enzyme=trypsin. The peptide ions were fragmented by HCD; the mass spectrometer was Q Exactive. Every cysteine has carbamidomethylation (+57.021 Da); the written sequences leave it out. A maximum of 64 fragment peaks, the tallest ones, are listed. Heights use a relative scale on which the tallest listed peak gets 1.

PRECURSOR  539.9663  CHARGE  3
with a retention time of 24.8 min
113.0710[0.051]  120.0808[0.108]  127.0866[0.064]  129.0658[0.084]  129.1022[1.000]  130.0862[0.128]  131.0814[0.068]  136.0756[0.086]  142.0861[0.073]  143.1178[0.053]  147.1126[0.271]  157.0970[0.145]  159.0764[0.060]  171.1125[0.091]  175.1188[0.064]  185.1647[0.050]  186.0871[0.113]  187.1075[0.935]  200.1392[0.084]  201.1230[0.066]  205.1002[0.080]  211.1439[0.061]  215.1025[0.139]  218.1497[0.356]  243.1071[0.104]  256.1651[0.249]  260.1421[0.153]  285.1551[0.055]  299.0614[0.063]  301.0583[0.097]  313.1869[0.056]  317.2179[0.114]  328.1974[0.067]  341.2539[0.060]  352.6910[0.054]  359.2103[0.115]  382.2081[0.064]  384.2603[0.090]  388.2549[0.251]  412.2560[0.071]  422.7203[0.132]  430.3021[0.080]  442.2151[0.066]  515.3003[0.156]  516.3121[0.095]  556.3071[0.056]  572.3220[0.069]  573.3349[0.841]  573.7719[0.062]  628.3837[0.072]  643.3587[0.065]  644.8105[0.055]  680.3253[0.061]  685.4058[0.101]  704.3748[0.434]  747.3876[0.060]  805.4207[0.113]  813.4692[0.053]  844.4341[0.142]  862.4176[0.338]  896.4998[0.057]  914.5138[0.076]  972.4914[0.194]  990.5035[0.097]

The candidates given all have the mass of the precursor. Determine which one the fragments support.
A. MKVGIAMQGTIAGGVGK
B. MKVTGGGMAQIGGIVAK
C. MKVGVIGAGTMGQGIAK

Chosen: C (MKVGVIGAGTMGQGIAK).

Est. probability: 0.99
Labelled peaks: y1-18 at 129.1022, y6 at 573.3349, y7 at 704.3748, y2 at 218.1497, y1 at 147.1126, y4 at 388.2549, internal VGV at 256.1651, y11-18 at 972.4914, b5 at 515.3003, b2 at 260.1421, internal VG at 157.0970, y9-18 at 844.4341, y9-18^2+ at 422.7203, y1-17 at 130.0862, b3 at 359.2103, internal GQ at 186.0871, y8 at 805.4207, internal GQG at 243.1071, b7 at 685.4058, y11 at 990.5035, y5 at 516.3121, internal IG at 171.1125, internal KVGV at 384.2603, internal GA at 129.0658, y2-18 at 200.1392, b10 at 914.5138, b6 at 628.3837, internal GT-28 at 131.0814, y2-17 at 201.1230, internal GT at 159.0764, b10-18 at 896.4998, y6-17 at 556.3071, y7^2+ at 352.6910, internal IG-28 at 143.1178, b9 at 813.4692